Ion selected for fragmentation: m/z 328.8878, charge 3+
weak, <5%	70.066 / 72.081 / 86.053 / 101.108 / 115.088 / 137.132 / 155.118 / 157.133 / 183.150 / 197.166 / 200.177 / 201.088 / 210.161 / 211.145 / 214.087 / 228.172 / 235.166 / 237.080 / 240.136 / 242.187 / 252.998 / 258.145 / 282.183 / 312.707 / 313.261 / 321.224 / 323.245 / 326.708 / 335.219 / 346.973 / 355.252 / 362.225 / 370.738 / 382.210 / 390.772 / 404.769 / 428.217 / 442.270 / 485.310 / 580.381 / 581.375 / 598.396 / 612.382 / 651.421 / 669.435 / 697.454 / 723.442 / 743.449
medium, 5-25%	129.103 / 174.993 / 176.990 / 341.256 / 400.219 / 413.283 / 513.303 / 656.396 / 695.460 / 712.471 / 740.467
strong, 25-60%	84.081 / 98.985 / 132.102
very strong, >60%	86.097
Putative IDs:
  KVIKEAAIL 99%
Mods: none; Chemical formula: C46H85N11O12; Theoretical neutral mass: 983.6379 Da; Precursor mass error: +3.7 ppm; Explained intensity: 59%; Bond coverage: 6 of 8; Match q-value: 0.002; Species: Homo sapiens; Measured neutral mass: 983.642 Da; Residues whose order the peaks leave open: K1-V2, K4-E5
Ion assignments: 86.097 (imm. L/I), 132.102 (y1), 84.081 (imm. K-17), 712.471 (a7), 740.467 (b7), 400.219 (int KEAA), 341.256 (b3), 598.396 (b5), 323.245 (b3-18), 72.081 (imm. V), 580.381 (b5-18), 228.172 (b2), 370.738 (b7^2), 242.187 (int IK), 335.219 (b6^2), 211.145 (b2-17), 669.435 (b6), 258.145 (int KE), 313.261 (a3), 101.108 (a1), 326.708 (b6-17^2), 240.136 (int KE-18), 200.177 (a2), 210.161 (b2-18), 201.088 (int EA), 651.421 (b6-18), 442.270 (int IKEA), 362.225 (b7-17^2), 723.442 (b7-17)

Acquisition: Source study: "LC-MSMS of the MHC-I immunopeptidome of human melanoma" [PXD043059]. Material from Homo sapiens was analysed. No enzymatic digestion preceded the measurement of these peptides. These spectra were measured on orbitrap.